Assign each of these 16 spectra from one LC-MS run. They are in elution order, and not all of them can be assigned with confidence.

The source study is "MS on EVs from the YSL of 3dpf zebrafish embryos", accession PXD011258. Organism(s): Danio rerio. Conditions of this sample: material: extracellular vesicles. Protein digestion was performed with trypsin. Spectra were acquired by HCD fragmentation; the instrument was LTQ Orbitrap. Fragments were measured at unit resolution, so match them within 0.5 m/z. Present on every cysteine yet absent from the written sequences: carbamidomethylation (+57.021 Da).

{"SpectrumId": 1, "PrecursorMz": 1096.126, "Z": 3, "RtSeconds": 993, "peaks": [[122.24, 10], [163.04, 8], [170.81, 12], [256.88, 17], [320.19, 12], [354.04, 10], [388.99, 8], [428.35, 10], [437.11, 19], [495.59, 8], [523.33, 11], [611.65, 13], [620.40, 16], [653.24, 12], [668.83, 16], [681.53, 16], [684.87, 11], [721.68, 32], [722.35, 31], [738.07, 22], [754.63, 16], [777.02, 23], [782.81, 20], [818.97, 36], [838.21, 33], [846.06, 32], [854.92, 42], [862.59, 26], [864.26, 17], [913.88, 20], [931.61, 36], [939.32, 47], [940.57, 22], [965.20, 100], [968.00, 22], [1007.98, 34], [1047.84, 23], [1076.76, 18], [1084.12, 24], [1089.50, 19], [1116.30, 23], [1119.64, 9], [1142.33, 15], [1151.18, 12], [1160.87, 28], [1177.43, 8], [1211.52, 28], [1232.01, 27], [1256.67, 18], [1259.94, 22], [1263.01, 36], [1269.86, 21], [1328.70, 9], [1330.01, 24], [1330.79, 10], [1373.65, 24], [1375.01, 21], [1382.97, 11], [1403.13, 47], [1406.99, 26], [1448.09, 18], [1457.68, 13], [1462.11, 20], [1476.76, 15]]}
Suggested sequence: not identified

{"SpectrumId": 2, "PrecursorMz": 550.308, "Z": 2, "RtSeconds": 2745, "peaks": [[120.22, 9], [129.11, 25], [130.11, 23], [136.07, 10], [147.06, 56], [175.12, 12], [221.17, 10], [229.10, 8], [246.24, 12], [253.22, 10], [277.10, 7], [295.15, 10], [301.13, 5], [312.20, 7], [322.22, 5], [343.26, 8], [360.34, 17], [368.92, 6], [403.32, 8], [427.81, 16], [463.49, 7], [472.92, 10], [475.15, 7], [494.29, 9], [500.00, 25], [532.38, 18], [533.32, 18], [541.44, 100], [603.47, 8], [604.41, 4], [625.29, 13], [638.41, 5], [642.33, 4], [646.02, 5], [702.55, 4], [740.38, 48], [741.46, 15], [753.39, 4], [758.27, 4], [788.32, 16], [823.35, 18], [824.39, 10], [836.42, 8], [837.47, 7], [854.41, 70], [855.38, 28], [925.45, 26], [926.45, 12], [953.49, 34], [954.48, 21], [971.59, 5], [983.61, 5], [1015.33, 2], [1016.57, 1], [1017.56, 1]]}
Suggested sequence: unassigned

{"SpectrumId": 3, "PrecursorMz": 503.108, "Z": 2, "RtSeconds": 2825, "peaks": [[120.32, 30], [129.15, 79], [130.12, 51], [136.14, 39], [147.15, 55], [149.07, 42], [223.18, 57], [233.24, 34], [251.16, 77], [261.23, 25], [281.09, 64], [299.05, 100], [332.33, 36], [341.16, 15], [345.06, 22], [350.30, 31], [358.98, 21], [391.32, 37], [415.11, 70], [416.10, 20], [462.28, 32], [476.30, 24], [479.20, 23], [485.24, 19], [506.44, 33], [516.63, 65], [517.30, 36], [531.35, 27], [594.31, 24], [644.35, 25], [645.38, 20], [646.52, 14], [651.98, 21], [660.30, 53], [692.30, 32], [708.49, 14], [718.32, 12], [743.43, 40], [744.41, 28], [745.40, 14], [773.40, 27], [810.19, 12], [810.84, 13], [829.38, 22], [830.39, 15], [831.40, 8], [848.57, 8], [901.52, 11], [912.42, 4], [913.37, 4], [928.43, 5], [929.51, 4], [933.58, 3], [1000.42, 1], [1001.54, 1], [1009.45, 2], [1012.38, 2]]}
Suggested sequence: no confident match

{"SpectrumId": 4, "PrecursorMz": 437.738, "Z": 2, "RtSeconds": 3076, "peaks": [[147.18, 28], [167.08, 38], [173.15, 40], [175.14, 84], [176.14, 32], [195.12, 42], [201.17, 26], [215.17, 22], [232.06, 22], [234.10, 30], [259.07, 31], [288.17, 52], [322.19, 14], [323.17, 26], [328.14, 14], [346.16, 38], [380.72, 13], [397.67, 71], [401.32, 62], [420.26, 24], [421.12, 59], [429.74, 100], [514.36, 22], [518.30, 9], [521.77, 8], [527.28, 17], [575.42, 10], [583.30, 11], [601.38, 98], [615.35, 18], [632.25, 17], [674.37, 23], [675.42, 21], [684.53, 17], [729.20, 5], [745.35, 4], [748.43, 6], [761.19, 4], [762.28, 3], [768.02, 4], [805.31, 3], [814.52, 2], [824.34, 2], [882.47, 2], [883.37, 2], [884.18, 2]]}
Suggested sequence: unassigned

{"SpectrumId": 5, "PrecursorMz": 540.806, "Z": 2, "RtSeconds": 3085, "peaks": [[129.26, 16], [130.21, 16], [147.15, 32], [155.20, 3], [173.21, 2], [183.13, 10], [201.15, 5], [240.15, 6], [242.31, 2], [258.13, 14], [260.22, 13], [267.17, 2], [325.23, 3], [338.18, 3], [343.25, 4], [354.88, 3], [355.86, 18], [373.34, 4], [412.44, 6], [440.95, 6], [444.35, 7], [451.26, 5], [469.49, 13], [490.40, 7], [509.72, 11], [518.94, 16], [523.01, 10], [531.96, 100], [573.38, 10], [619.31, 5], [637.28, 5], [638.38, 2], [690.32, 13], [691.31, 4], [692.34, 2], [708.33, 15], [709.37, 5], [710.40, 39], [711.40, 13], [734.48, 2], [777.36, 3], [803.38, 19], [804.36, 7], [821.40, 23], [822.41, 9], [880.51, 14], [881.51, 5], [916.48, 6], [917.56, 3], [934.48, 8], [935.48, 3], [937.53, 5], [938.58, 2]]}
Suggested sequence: none found

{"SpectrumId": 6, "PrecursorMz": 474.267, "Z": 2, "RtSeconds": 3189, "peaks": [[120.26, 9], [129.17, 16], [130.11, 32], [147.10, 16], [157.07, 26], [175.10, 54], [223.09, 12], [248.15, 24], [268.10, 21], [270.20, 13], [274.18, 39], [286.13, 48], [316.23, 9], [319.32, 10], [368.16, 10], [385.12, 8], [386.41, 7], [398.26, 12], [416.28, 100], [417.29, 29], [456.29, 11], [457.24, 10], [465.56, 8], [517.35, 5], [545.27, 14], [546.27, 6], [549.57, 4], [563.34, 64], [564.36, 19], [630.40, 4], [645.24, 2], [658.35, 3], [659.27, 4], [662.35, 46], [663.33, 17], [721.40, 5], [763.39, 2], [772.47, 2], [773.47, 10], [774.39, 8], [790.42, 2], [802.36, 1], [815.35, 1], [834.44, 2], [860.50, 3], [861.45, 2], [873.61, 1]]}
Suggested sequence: SSQKDKVR
Chance of being right: 0.70
Not ruled out: RQNM[Oxidation]KVR (0.25)
The fragments do not clearly separate these candidates.
Assignments, assuming the first: 147.10 a2 | 157.07 b2-H2O or y1-H2O | 175.10 y1 or b2 | 274.18 y2 | 286.13 b3-NH3 | 517.35 y4 | 546.27 b5 | 773.47 y6 or b7 | 860.50 y7 | 861.45 y7 isotope

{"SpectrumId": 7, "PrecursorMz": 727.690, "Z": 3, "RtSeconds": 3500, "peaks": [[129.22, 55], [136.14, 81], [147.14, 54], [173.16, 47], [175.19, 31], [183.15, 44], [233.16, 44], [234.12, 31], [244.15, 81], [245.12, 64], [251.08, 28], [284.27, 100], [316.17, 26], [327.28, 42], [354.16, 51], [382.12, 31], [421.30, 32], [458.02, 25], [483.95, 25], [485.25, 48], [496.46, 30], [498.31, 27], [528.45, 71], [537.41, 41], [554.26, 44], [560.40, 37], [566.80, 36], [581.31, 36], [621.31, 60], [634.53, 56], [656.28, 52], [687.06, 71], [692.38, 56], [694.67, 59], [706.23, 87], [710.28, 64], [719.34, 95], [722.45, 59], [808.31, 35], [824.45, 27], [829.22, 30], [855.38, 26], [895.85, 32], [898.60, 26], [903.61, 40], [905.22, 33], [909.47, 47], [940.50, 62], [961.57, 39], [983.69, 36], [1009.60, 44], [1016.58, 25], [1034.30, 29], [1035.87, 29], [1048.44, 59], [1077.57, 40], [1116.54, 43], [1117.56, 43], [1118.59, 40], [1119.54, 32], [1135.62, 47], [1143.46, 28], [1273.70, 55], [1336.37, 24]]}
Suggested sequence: not identified

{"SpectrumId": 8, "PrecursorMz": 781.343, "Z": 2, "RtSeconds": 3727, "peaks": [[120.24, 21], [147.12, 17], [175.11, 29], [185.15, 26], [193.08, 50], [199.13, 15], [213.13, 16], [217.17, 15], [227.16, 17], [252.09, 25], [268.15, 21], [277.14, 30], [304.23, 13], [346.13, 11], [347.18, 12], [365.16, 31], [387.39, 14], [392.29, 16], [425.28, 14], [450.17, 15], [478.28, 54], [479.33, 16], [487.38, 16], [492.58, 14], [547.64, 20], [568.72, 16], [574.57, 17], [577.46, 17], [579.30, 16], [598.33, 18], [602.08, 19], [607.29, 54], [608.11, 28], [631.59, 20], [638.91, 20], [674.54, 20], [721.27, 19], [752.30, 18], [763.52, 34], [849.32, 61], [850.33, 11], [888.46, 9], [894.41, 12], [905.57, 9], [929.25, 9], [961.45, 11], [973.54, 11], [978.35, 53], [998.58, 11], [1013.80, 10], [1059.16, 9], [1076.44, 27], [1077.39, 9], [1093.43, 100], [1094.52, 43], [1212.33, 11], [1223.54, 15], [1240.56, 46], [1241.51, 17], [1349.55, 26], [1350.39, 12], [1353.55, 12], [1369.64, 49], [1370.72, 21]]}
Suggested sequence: no reliable match

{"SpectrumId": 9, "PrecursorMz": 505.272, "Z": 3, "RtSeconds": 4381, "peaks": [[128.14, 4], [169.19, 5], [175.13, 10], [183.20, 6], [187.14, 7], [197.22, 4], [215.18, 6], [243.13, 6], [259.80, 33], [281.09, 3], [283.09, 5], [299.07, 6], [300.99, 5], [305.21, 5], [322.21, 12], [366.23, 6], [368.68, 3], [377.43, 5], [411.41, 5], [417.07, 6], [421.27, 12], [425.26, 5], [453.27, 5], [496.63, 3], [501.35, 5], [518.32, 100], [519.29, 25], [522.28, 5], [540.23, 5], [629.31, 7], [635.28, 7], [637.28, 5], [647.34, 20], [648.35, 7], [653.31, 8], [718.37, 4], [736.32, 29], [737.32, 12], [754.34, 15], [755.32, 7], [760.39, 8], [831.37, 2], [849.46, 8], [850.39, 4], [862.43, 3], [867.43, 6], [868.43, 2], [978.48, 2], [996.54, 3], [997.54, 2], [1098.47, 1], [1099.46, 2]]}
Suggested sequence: not identified

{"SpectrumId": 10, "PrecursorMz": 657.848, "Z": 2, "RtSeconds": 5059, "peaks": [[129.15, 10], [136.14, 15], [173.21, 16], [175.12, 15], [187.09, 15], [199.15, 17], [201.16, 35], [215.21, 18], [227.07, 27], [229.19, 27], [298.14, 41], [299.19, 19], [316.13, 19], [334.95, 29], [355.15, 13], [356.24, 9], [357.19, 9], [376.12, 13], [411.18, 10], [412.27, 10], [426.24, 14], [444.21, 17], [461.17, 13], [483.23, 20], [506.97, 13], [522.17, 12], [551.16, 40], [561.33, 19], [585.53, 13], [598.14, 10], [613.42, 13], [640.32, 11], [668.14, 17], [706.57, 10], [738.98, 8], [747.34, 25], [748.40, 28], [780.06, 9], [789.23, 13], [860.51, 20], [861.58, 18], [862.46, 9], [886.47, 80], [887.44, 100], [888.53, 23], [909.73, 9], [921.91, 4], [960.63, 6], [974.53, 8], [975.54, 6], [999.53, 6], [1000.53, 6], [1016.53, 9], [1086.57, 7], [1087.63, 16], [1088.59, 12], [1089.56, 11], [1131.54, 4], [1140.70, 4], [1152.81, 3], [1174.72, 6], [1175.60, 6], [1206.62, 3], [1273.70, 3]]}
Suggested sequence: DLSLPEVSVAER
Chance of being right: 0.90
Modified residues: none
Calculated monoisotopic mass: 1313.6827 Da
Bond coverage: 5 of 11
Assignments: 175.12 y1 | 201.16 a2 | 229.19 b2 | 298.14 b3-H2O | 316.13 b3 | 357.19 y3-H2O | 411.18 b4-H2O | 561.33 y5 | 886.47 y8 | 999.53 y9 | 1086.57 y10 | 1140.70 b11

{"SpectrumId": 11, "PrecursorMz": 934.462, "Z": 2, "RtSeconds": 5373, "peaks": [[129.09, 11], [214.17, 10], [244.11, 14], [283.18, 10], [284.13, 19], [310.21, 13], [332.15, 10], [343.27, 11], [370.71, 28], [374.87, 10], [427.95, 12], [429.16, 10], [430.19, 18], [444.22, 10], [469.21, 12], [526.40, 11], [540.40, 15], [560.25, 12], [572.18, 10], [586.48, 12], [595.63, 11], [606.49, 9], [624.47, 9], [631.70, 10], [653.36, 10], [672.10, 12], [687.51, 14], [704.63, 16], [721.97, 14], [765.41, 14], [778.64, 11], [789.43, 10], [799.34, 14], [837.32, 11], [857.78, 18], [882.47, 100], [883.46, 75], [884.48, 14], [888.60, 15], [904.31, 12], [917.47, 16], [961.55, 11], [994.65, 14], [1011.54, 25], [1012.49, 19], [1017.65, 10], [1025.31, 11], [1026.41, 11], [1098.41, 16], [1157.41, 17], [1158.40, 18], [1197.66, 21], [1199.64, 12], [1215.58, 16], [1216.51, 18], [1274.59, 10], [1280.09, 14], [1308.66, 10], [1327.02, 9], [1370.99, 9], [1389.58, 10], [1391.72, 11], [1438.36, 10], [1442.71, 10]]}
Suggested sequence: DSVQLQWEPPQIDGGAK
Chance of being right: 0.90
Modified residues: none
Calculated monoisotopic mass: 1866.9112 Da
Bond coverage: 6 of 16
Assignments: 129.09 y1-H2O | 284.13 b3-H2O | 332.15 y4 | 430.19 b4 | 560.25 y6 | 653.36 b6-H2O | 882.47 y9 | 1011.54 y10 | 1012.49 y10 isotope | 1197.66 y11 | 1308.66 b11

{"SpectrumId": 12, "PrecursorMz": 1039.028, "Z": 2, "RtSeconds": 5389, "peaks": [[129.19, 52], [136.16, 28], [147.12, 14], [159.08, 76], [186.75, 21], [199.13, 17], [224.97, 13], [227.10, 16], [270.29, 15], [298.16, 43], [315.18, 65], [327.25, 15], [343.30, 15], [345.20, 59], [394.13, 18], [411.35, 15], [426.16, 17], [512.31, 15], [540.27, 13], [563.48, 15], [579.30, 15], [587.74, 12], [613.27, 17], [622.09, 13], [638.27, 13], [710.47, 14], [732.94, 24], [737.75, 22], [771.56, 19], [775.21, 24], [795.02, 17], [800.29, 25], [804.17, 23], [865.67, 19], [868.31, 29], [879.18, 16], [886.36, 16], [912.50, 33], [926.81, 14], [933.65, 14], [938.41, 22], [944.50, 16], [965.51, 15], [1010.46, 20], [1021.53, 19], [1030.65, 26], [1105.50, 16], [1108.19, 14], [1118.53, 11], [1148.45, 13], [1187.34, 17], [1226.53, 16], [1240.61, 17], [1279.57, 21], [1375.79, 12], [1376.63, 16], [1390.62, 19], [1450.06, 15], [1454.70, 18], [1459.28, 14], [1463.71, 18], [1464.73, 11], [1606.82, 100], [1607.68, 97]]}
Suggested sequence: GVWKPETNEVLNMSFPTK
Chance of being right: 0.98
Modified residues: none
Calculated monoisotopic mass: 2076.0350 Da
Bond coverage: 9 of 17
Assignments: 129.19 a2 | 147.12 y1 | 159.08 imm(W) | 315.18 a3 | 327.25 y3-H2O | 343.30 b3 | 345.20 y3 | 540.27 a5 | 579.30 y5 | 710.47 y6 | 804.17 y14^2 | 912.50 b8 | 1010.46 y17^2 | 1279.57 y11 | 1606.82 y14 | 1607.68 y14 isotope

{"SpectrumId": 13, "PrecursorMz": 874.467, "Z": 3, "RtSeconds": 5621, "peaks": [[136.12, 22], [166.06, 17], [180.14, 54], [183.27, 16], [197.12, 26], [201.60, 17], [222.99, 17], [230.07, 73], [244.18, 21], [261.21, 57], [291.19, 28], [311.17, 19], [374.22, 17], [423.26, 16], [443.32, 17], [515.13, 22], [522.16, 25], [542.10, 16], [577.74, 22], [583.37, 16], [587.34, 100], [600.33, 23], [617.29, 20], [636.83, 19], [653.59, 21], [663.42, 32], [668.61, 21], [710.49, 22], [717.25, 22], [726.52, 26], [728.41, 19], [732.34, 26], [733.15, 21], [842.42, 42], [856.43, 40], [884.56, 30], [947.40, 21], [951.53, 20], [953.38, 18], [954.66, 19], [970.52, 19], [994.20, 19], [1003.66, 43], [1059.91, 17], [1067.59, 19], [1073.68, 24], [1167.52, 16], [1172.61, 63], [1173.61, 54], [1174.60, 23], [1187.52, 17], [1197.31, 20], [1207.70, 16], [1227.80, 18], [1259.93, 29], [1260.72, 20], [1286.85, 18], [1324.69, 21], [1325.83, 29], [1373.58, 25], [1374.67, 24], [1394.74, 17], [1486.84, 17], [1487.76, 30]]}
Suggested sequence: unassigned

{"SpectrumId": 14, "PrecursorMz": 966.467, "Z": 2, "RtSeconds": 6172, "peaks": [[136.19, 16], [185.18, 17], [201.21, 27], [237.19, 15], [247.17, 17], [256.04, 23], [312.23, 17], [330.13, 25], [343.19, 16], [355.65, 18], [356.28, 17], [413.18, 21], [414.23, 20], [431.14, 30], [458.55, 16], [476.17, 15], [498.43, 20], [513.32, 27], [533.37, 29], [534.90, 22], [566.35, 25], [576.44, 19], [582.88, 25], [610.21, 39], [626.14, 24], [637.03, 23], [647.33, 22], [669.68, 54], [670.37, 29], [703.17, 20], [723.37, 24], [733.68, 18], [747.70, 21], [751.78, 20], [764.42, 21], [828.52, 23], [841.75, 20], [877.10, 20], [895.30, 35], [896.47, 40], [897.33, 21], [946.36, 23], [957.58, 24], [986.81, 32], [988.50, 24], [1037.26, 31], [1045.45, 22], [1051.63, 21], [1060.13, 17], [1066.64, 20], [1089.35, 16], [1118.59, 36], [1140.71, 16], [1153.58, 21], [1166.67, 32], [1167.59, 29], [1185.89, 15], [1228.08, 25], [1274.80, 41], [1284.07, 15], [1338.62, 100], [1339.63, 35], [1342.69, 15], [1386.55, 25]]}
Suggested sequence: unidentified

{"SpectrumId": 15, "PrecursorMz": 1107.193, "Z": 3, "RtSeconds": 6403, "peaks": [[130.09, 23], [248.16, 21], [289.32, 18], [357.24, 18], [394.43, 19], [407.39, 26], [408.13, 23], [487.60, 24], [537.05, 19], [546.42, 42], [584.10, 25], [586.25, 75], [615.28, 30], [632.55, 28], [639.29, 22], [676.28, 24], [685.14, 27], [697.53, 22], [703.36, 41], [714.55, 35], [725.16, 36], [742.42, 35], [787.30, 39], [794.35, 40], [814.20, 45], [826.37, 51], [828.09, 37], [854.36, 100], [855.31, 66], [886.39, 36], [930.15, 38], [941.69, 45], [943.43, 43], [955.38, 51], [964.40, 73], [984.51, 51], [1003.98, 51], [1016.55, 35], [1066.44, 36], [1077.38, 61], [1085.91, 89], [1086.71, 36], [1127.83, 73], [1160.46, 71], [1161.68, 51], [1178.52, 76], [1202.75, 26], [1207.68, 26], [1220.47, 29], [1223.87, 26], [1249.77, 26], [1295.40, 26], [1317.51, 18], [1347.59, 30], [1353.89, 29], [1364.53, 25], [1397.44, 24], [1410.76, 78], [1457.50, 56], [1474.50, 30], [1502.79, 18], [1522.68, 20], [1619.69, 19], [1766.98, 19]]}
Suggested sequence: [Gln->pyro-Glu]-QREEQAEPDGTEEADKIGYLLGLNSADM[Oxidation]LK
Chance of being right: 0.90
Modified residues: cyclisation to pyroglutamate on the N-terminus and oxidation on M28
Calculated monoisotopic mass: 3318.5562 Da
Bond coverage: 11 of 29
Assignments: 130.09 y1-NH3 | 407.39 y3 | 794.35 y7 | 854.36 b7 | 855.31 b7 isotope | 955.38 b17^2 | 964.40 y9 | 1066.44 b9 | 1077.38 y10 | 1127.83 y21^2 | 1178.52 b21^2 | 1353.89 y12 | 1364.53 b25^2 | 1397.44 y26^2 | 1410.76 y13 | 1457.50 b27^2 | 1766.98 y16

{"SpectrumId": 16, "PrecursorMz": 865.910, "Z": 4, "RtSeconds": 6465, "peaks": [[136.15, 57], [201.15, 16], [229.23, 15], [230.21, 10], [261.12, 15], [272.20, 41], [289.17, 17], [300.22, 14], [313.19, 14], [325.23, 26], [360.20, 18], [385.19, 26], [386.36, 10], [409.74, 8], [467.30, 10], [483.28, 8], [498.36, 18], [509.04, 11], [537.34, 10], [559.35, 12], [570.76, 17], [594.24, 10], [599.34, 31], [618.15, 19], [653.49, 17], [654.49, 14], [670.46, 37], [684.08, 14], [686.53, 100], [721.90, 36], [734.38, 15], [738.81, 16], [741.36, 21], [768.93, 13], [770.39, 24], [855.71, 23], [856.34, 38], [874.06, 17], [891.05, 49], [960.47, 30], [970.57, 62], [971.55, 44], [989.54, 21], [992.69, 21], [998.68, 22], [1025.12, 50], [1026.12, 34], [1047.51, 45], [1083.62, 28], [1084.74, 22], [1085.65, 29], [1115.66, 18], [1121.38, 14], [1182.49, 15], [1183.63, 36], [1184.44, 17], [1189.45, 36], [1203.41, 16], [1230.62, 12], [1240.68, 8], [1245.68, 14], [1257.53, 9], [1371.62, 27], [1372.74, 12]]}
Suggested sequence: AFQM[Oxidation]DYYYTPLMIGAAGSAYM[Oxidation]INDAATILPR
Chance of being right: 0.45
Not ruled out: AFQMDYYYTPLM[Oxidation]IGAAGSAYM[Oxidation]INDAATILPR (0.40)
The doubt is over which residue is modified.
Assignments, assuming the first: 136.15 imm(Y) | 201.15 b2-H2O | 272.20 y2 | 300.22 y5^2 | 385.19 y3 | 498.36 y4 | 599.34 y5 | 653.49 y6-NH3 | 670.46 y6 | 741.36 y7 | 970.57 y9 | 971.55 y9 isotope | 1083.62 y10 | 1084.74 y10 isotope | 1182.49 b9-NH3 or y23^2 | 1189.45 b21^2 | 1230.62 y11